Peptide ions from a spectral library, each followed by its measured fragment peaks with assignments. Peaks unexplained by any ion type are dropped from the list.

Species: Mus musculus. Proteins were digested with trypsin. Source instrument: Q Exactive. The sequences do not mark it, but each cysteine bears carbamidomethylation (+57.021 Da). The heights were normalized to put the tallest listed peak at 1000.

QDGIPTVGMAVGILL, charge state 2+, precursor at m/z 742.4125
BEGIN PEAKS
- 143.12 (138) internal GI-CO
- 171.11 (172) internal GI
- 244.09 (174) b(2)
- 245.19 (1000) y(2)
- 284.20 (220) internal GIL
- 301.11 (429) b(3)
- 386.20 (311) a(4)
- 396.19 (161) b(4)-H2O
- 414.20 (378) b(4)
- 557.28 (220) internal PTVGMA
- 768.39 (310) b(8)
- 952.44 (170) b(10)-H2O
- 970.46 (842) b(10)
- 1069.53 (339) b(11)
- 1108.53 (179) b(12)-H2O
- 1126.56 (894) b(12)
- 1239.62 (326) b(13)
END PEAKS
Posterior probability: 99%

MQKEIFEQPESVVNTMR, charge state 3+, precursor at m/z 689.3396
BEGIN PEAKS
- 101.07 (169) Imm-Q
- 102.06 (209) Imm-E
- 104.05 (256) Imm-M
- 120.08 (531) Imm-F
- 175.12 (111) y(1)
- 521.25 (150) y(4)
- 620.32 (299) y(5)
- 719.39 (115) y(6)
- 775.39 (103) y(13)++
- 777.39 (83) b(6)
- 806.42 (460) y(7)
- 935.46 (147) y(8)
- 1032.51 (1000) y(9)
- 1034.50 (278) b(8)
- 1142.56 (86) y(10)-H2O
END PEAKS
Posterior probability: 99%